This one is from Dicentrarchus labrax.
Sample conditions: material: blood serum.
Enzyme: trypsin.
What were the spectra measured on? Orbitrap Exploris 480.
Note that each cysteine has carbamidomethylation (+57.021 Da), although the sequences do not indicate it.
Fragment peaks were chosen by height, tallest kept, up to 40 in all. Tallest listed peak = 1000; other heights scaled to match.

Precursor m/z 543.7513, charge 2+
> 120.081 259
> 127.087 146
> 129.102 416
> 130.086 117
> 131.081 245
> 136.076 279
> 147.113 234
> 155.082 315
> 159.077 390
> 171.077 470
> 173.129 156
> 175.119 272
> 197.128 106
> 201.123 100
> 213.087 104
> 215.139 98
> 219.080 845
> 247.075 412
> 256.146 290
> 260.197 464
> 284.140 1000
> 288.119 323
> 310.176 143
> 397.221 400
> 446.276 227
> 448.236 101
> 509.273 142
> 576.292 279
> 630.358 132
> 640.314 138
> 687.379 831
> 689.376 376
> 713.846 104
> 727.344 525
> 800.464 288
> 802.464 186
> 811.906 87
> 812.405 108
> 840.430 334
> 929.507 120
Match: DMLSMAQYK (99%)
Mods: none | Monoisotopic mass: 1085.4886 Da | Mass error: -0.5 ppm | Intensity explained: 31% | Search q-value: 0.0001 | From protein: Apolipoprotein Ba (apoba, A0A8C4DSJ0) | Position in protein: 414-422 | Protein's organism: Dicentrarchus labrax | Measured neutral mass: 1085.488 Da | Order not fixed by the main ion series: D1-M2, A6-Q7
Labelled peaks:
y1 147.113
y2 310.176
y4 509.273
y5 640.314
y6 727.344
y7 840.430
b2 247.075
y1-H2O 129.102
y1-NH3 130.086
a2 219.080
imm Y 136.076
Probable second peptide in the scan: SAEIGAEALAR [z=2] - b2 159.077, y1 175.119, b3 288.119, y6 630.358, y7 687.379, y8 800.464, y9 929.507